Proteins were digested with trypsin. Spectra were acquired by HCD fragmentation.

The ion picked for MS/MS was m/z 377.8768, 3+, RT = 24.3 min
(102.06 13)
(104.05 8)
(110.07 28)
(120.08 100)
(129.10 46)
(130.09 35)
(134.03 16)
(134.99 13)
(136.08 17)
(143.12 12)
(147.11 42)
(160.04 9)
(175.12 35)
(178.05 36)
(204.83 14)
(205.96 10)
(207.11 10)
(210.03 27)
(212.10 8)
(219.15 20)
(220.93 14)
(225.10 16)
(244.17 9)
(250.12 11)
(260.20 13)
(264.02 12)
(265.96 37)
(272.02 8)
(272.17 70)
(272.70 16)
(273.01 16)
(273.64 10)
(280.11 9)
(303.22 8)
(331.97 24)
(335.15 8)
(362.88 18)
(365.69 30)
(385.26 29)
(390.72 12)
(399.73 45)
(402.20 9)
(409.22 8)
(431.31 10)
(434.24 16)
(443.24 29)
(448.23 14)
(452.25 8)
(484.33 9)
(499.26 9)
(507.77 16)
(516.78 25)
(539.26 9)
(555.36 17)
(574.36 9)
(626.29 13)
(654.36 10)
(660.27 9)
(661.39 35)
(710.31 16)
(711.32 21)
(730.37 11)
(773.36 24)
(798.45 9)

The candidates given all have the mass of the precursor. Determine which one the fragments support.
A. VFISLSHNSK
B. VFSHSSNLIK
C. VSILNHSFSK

The peptide is VFSHSSNLIK (B). Number of matched b and y ions: 3 for A, 9 for B and 2 for C.

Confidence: 99%
Identified fragments: F immonium (120.08) | y1-H2O (129.10) | y7^2+ (399.73) | y1 (147.11) | y6 (661.39) | y1-NH3 (130.09) | y8^2+ (443.24) | H immonium (110.07) | y9^2+ (516.78) | a2 (219.15) | y8-H2O^2+ (434.24) | y9-H2O^2+ (507.77) | y2 (260.20) | y7-H2O^2+ (390.72) | y5 (574.36) | y7 (798.45) | internal SSNL (402.20) | y4^2+ (244.17)